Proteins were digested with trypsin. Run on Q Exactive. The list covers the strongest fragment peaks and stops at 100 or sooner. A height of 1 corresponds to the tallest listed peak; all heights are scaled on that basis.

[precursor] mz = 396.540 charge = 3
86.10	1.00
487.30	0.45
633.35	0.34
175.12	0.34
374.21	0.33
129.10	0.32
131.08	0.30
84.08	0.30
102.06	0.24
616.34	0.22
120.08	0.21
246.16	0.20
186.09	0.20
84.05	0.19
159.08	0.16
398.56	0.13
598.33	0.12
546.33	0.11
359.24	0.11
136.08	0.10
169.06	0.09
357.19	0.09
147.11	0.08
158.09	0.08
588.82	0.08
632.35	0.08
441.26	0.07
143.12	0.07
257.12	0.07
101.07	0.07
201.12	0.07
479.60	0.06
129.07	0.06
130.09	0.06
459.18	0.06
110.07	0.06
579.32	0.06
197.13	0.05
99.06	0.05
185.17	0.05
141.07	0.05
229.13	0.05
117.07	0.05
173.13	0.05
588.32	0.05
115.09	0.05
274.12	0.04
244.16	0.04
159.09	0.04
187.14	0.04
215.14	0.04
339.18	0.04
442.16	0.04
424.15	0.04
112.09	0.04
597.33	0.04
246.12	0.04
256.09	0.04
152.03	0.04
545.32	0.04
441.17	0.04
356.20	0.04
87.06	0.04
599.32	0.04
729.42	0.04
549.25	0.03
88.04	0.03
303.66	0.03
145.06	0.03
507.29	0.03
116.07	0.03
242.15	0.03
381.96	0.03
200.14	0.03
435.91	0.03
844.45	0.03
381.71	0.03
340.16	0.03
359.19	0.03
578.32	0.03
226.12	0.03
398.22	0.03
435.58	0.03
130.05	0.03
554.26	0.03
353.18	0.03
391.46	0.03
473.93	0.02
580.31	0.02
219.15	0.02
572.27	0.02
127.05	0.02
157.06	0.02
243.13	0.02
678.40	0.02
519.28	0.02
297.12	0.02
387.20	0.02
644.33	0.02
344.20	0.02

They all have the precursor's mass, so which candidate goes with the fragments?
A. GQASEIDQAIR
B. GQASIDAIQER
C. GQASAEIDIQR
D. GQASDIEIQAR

(D)

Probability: 99%
Peaks accounted for:
84.05: immonium E-H2O
86.10: immonium L/I
88.04: immonium D
101.07: immonium Q
102.06: immonium E
112.09: immonium R-NH3
131.08: AS-CO internal
141.07: AS-H2O internal
158.09: a2
159.08: AS internal
169.06: b2-NH3
175.12: y1
186.09: b2
215.14: IE-CO internal
229.13: a3
242.15: IQ internal
243.13: IE internal
246.16: y2
257.12: b3
356.20: y3-H2O
357.19: y3-NH3
374.21: y3
441.17: b5-H2O
442.16: b5-NH3
459.18: b5
487.30: y4
554.26: b6-H2O
572.27: b6
598.33: y5-H2O
616.34: y5
729.42: y6
844.45: y7